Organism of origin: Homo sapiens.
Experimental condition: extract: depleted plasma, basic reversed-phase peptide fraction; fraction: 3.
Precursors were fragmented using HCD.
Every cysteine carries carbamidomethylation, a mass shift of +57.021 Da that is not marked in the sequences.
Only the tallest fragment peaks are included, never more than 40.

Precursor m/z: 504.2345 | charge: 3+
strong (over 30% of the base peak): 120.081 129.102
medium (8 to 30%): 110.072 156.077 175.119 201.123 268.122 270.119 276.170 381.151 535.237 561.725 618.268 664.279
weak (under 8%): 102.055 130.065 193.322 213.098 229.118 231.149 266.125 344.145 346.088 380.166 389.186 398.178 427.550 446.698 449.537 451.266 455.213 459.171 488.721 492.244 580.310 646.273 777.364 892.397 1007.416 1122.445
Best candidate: FKLDDDLEHQGGH
Match confidence: secure
Modifications: none | Chemical formula: C65H95N19O23 | Intensity explained: 65% | From protein: Kininogen-1 (KNG1, P01042) | Residues: 477-489 | Organism: Homo sapiens | Precursor neutral mass: 1509.682 Da | Order not shown by the fragments: none
Ions assigned: 156.077 -> y1, 213.098 -> y2, 270.119 -> y3, 398.178 -> y4, 535.237 -> y5, 268.122 -> y5++, 664.279 -> y6, 777.364 -> y7, 389.186 -> y7++, 892.397 -> y8, 446.698 -> y8++, 1007.416 -> y9, 1122.445 -> y10, 561.725 -> y10++, 618.268 -> y11++, 455.213 -> y12+++, 276.170 -> b2, 380.166 -> y4-H2O, 381.151 -> y4-NH3, 646.273 -> y6-H2O, 201.123 -> internal LD-CO, 229.118 -> internal LD, 266.125 -> internal HQ, 344.145 -> internal LDD, 346.088 -> internal DDD, 459.171 -> internal LDDD, 102.055 -> E immonium, 110.072 -> H immonium, 120.081 -> F immonium